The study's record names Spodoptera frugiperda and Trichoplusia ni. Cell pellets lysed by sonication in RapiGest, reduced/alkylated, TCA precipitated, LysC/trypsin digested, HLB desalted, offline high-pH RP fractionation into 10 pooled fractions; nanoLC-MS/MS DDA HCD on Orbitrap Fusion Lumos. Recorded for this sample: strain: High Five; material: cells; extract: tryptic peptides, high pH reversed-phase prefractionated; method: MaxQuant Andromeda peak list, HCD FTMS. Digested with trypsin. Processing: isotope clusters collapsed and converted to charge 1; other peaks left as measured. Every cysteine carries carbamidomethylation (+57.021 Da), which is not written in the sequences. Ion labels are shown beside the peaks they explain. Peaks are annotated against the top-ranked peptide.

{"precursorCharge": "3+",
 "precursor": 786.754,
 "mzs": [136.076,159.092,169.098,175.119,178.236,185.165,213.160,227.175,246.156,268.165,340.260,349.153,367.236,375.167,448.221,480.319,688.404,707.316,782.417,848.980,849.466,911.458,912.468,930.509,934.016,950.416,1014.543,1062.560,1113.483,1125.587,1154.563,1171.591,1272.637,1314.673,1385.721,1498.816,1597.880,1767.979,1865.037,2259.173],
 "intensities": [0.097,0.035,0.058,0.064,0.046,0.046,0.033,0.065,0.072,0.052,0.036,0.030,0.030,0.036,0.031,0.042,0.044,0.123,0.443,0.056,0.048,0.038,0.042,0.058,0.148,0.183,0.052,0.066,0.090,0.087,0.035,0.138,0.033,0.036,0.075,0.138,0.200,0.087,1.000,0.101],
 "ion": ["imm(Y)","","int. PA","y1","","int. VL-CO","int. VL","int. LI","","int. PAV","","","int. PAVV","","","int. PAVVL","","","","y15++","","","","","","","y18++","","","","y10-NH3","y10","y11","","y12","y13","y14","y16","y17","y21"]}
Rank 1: VGSSYPAVVLITPAVTEPMRDR
Est. probability: 0.99
Mods: none
Elemental formula: C104H172N28O32S
Intensity explained: 59%
Bonds covered: 11 of 21